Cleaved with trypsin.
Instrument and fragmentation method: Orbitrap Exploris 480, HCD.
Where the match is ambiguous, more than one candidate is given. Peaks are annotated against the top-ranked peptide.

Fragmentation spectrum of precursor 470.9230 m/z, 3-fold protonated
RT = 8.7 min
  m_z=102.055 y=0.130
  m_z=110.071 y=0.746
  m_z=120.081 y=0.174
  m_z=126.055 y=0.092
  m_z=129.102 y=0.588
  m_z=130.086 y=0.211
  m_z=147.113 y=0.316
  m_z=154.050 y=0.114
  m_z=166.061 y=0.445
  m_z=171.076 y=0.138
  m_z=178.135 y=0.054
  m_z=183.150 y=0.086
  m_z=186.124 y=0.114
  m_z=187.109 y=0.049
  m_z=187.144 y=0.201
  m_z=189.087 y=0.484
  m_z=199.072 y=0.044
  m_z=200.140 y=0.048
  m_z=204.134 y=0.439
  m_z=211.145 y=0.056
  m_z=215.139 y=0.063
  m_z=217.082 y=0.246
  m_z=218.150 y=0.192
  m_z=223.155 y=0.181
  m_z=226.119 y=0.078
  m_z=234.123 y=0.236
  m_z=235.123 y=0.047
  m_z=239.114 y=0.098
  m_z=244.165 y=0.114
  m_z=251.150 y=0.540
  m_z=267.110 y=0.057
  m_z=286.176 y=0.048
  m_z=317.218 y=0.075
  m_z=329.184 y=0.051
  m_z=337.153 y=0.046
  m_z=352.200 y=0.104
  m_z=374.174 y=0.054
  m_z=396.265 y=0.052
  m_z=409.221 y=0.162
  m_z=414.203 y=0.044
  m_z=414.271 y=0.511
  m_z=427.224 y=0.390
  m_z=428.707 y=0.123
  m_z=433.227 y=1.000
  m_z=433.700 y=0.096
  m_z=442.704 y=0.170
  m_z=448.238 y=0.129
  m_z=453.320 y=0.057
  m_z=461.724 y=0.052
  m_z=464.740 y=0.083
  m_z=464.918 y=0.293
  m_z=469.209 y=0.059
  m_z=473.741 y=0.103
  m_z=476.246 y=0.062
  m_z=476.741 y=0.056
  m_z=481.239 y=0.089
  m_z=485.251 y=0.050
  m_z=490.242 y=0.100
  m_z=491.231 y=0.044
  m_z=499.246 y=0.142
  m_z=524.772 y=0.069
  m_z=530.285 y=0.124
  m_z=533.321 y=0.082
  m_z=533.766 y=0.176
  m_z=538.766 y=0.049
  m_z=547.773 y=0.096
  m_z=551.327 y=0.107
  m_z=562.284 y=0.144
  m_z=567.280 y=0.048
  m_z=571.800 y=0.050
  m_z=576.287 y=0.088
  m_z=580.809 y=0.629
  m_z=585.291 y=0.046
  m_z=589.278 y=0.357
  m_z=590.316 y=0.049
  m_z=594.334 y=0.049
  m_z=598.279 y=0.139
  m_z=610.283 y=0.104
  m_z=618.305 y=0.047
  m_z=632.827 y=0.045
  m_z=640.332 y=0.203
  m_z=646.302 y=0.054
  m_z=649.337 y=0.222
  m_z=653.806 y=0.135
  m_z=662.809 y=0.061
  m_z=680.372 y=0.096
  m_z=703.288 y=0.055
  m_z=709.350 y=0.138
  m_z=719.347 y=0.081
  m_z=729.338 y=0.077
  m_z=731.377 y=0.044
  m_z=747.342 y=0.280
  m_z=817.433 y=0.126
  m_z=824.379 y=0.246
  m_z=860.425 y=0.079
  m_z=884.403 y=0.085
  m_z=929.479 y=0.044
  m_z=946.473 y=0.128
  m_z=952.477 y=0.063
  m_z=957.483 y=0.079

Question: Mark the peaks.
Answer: Imm-E at 102.055; Imm-H at 110.071; y1-H2O at 129.102; y1-NH3 at 130.086; y1 at 147.113; y2-H2O at 186.124; y2-NH3 at 187.109; y2 at 204.134; a2 at 223.155; b2 at 251.150; y3 at 317.218; b3 at 352.200; y7++ at 409.221; y4 at 414.271; y11+++ at 433.227; y8-H2O++ at 464.740; prec-H2O+++ at 464.918; y8++ at 473.741; internal HTLE at 481.239; b8-H2O++ at 490.242; b8++ at 499.246; y9++ at 530.285; b9-H2O++ at 538.766; b9++ at 547.773; y5 at 551.327; y10-H2O++ at 571.800; y10++ at 580.809; b11++ at 632.827; y11-H2O++ at 640.332; y11++ at 649.337; y6 at 680.372; b6 at 731.377; y7 at 817.433; b7 at 860.425; y8 at 946.473

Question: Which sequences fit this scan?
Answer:
1) IHTLEHEHPIGK | 0.99
Probably mixed in: SEENKDFNTEAK, 3+, precursor 471.22. Ions: b2 at 217.082; y2 at 218.150; y4 at 448.238; y5 at 562.284; b6 at 703.288; y6 at 709.350; y7 at 824.379; y8 at 952.477